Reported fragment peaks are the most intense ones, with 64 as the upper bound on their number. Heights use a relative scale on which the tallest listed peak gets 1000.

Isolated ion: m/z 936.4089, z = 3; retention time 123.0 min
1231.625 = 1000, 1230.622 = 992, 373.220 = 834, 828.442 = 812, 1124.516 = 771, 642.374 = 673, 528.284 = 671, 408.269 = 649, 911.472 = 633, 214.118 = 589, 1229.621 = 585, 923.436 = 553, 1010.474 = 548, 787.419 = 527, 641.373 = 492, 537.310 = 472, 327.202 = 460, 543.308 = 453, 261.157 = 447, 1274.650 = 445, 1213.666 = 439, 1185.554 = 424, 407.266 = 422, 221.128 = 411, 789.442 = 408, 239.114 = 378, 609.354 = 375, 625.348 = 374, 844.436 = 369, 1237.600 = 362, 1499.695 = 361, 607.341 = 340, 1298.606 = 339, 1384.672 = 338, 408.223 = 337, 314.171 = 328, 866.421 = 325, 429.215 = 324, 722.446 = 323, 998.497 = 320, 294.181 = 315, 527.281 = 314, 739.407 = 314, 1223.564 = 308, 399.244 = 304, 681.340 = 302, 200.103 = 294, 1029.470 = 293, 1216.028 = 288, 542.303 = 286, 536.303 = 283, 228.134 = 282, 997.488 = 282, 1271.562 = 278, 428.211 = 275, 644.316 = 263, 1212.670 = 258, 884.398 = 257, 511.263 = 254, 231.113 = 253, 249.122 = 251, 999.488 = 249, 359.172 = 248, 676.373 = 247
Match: FTQC(cam)NVEEYHDFLNSGGGAC(cam)LFNK (99%)
Modified residues: carbamidomethylation on C4 and carbamidomethylation on C20
Chemical formula: C122H175N33O40S2
Monoisotopic mass: 2806.2116 Da
Precursor error: -2.4 ppm
Bond coverage: 12 of 23
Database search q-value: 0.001
Protein match: Disintegrin and metalloproteinase domain-containing protein 22 (Adam22, Q9R1V6)
Taxon: Mus musculus
Residues whose order the peaks leave open: F1-T2, C4-H10, G17-A19, C20-L21, N23-K24
Annotated peaks: y2 (261.157); y3 (408.223); y5 (681.340); y8 (866.421); y9 (923.436); y10 (1010.474); y11 (1124.516); y12 (1237.600); y13 (1384.672); y14 (1499.695); y21^2 (1216.028); b2 (249.122); b2-H2O (231.113); b3-H2O (359.172); a2 (221.128)

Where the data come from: Source species: Mus musculus. Sample conditions: genotype: wild type. Proteins were subjected to digestion with trypsin. Instrument: Q Exactive Plus (fragmentation by HCD).